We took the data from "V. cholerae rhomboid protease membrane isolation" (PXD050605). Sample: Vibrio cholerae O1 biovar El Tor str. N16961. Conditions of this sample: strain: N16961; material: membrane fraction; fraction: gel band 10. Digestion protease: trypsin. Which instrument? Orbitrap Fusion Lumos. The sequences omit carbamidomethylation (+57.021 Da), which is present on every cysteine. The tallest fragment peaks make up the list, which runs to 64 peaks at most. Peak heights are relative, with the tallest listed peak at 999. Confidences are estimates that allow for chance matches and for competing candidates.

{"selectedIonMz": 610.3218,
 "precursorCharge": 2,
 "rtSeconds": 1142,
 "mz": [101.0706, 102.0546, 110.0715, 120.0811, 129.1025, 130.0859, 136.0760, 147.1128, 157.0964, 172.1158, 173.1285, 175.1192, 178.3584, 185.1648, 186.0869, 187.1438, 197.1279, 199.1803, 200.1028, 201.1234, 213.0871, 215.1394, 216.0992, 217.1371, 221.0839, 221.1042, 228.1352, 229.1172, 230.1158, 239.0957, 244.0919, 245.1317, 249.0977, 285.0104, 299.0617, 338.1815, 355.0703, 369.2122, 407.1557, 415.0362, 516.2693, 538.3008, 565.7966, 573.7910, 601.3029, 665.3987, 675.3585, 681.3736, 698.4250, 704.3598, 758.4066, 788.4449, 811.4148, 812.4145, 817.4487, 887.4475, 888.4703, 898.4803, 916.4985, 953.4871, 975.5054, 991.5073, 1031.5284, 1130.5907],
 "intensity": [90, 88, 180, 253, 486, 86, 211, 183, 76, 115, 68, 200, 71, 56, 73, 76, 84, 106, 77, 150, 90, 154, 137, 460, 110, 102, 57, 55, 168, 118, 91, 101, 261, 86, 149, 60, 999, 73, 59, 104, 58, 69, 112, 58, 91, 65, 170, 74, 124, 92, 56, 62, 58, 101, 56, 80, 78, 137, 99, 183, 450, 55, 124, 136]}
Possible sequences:
#1 MISAINDLSQK [99%]
Chemical formula: C51H90N14O18S | Monoisotopic mass: 1218.6278 Da | Error: +1.0 ppm | Share of listed intensity explained: 24% | Backbone bonds with an ion: 5 of 10 | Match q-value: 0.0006 | Protein's organism: Vibrio cholerae | Stretches of unproven order: M1-I2, N6-Q10
Ions assigned: 129.1025 -> y1-H2O, 217.1371 -> a2, 975.5054 -> y9, 147.1128 -> y1, 245.1317 -> b2, 704.3598 -> y6, 101.0706 -> imm(Q), 130.0859 -> y1-NH3, 888.4703 -> y8, 817.4487 -> y7